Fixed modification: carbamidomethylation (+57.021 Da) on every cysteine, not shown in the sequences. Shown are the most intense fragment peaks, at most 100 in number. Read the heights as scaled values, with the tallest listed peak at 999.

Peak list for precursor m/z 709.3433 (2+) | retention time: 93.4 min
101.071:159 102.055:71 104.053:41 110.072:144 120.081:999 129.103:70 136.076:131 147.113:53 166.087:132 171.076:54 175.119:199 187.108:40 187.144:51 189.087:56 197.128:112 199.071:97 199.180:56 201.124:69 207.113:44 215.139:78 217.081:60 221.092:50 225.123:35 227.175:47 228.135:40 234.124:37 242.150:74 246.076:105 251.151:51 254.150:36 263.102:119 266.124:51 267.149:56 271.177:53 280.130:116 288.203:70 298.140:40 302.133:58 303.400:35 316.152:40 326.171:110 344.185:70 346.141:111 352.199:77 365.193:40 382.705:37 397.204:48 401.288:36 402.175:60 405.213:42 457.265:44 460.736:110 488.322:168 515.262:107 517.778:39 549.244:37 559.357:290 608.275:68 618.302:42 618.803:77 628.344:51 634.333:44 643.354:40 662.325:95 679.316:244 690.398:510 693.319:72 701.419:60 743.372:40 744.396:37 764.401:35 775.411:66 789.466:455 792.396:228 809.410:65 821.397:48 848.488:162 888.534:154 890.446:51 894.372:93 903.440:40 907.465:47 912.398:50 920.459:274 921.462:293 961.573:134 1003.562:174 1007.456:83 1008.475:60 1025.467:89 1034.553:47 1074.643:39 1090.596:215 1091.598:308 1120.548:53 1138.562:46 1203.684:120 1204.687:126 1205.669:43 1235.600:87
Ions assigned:
ion	m/z
imm. F	120.081
imm. H	110.072
y(1)	166.087
imm. Y	136.076
y(2)-NH3	263.102
y(2)	280.130
b(3)-H2O	346.141
internal YTHL	515.262
b(2)-H2O	199.071
b(7)-H2O	894.372
b(8)	1025.467
b(8)-H2O	1007.456
internal THL	352.199
a(1)	102.055
internal YTH	402.175
b(2)	217.081
a(2)	189.087
b(9)-H2O	1120.548
y(7)-NH3	890.446
b(7)	912.398
y(7)	907.465
b(9)	1138.562
b(10)-NH3^2	618.302
y(5)	643.354
y(6)	744.396
internal FYTH	549.244
Potential peptides: {"ESFFYTHLINF": 0.99}
Calculated monoisotopic mass: 1416.6714 Da; Error: +0.5 ppm; Explained intensity: 29%; Bonds covered: 8 of 10; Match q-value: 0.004; Species: Homo sapiens; Observed mass: 1416.672 Da; Specificity: one end was not made by the enzyme

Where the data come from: Sampled organism(s): Homo sapiens. The protease used was trypsin. Spectra were recorded on Q Exactive HF using HCD fragmentation.